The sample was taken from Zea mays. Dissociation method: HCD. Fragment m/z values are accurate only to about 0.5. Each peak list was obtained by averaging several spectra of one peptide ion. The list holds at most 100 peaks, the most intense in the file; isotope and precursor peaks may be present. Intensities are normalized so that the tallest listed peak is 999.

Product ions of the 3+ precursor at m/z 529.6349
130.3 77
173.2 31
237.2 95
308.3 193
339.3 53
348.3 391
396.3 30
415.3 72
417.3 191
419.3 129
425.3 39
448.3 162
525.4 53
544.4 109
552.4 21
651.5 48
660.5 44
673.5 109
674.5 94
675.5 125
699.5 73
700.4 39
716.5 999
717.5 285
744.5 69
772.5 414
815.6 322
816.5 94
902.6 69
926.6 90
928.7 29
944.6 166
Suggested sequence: PIHVPVEVGEINGVK
Certainty: near certain
Mods: none; Formula: C72H119N19O21; Calculated monoisotopic mass: 1585.8828 Da; Bond coverage: 7 of 14
Matched peaks:
- 348.3: b3
- 417.3: y4
- 419.3: a4
- 544.4: b5
- 699.5: y7-NH3
- 700.4: y7-NH3 iso1
- 716.5: y7
- 717.5: y7 iso1
- 772.5: b7
- 815.6: y8
- 816.5: y8 iso1
- 926.6: y9-H2O
- 928.7: b9
- 944.6: y9